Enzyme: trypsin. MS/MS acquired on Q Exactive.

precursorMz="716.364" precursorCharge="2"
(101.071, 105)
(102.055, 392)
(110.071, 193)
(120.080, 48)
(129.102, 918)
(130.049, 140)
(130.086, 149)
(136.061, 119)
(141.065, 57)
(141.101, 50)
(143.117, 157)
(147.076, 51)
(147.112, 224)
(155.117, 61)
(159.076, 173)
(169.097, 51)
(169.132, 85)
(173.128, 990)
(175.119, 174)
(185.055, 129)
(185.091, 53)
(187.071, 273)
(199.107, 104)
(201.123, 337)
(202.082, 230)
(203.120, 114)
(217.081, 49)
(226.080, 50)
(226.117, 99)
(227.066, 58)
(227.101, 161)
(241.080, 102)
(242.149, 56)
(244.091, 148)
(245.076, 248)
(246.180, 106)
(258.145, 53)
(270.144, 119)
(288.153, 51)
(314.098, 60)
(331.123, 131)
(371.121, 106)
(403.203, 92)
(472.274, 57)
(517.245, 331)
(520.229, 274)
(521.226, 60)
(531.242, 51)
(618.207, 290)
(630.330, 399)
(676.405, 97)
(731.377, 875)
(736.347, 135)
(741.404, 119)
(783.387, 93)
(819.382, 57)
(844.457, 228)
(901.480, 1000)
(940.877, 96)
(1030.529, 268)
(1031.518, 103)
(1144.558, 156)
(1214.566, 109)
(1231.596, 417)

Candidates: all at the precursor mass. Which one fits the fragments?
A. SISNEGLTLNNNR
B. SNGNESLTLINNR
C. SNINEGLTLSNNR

Answer: A (SISNEGLTLNNNR).

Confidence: secure, 99%
Marked peaks:
y1	175.119
y3	403.203
y4	517.245
y5	630.330
y6	731.377
y7	844.457
y8	901.480
y9	1030.529
y10	1144.558
y11	1231.596
b2	201.123
b3	288.153
b5	531.242
y11-NH3	1214.566
b3-H2O	270.144
a2	173.128
int. EG-CO	159.076
int. EG	187.071
int. SN	202.082
int. NE-H2O	226.080
int. NE	244.091
int. SNE	331.123
immonium E	102.055